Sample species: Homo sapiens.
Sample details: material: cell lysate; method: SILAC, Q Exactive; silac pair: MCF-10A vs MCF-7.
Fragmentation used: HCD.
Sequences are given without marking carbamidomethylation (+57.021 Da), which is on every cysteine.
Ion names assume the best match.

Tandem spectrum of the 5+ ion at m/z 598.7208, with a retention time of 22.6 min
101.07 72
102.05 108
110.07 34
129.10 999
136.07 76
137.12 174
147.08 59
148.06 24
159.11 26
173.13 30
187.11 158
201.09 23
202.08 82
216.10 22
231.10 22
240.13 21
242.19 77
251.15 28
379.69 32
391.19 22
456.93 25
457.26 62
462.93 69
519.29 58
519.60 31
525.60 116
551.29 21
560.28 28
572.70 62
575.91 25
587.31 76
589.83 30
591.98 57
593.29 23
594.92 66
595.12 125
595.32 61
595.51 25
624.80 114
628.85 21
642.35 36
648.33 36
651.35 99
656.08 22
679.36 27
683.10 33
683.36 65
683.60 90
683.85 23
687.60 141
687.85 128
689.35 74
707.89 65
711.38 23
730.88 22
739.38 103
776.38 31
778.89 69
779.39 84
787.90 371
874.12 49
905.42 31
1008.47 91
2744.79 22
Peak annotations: y1 (148.06), y3 (391.19), y4 (519.29), y5 (648.33), y6 (776.38), y7 (905.42), y9^2 (560.28), y10^2 (624.80), y12^2 (739.38), y13^2 (787.90), y13^3 (525.60), y24^5 (575.91), b2 (242.19), b11^2 (651.35), b12^2 (707.89), y6-18^2 (379.69), y12-17^2 (730.88), y13-18^2 (778.89), y13-17^2 (779.39), b11-18^2 (642.35), p-18^5 (594.92), p-17^5 (595.12), imm. Q (101.07), imm. E (102.05)
Potential peptides:
- LKKTETQEKNTLPTKETIEQEKRSE isolated at M+1, probability 0.90
Modifications: none | Chemical formula: C126H218N36O47 | Theoretical neutral mass: 2987.5775 Da | Bond coverage: 13 of 24 | Protein: Thymosin beta-10 (TMSB10, P63313) | Measured neutral mass: 2988.568 Da (M+1 peak) | Order not fixed by the main ion series: K3-T11, T14-K15, T17-I18, R23-S24